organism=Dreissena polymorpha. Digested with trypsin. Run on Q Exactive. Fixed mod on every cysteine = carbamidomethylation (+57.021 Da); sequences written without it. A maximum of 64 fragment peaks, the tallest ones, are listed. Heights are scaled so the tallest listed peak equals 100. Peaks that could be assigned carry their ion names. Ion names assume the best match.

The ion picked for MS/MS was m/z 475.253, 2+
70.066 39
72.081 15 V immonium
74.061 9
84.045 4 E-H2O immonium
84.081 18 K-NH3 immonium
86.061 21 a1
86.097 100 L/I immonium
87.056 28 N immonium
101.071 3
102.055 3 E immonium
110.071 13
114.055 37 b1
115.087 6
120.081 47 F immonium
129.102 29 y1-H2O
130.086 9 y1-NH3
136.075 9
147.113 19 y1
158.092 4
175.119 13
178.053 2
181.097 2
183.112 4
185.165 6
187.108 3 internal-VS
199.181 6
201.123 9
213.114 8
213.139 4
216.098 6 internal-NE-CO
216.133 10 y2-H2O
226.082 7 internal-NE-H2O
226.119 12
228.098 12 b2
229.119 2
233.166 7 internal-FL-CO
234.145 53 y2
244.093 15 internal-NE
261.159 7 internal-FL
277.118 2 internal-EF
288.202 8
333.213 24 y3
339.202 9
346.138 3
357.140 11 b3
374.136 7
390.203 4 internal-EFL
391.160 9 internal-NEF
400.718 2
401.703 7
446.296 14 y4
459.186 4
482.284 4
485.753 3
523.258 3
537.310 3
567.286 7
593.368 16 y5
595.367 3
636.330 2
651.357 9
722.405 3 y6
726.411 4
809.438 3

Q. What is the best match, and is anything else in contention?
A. [+42.0106]-ANEFLVSK - 99%

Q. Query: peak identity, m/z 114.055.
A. Peak m/z 114.055 -> b1: the first residue (A), charge 1+.

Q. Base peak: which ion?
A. Assignment for m/z 86.097: L/I immonium, i.e. the immonium ion of leucine or isoleucine.

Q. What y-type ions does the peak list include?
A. y1, y2, y3, y4, y5 and y6.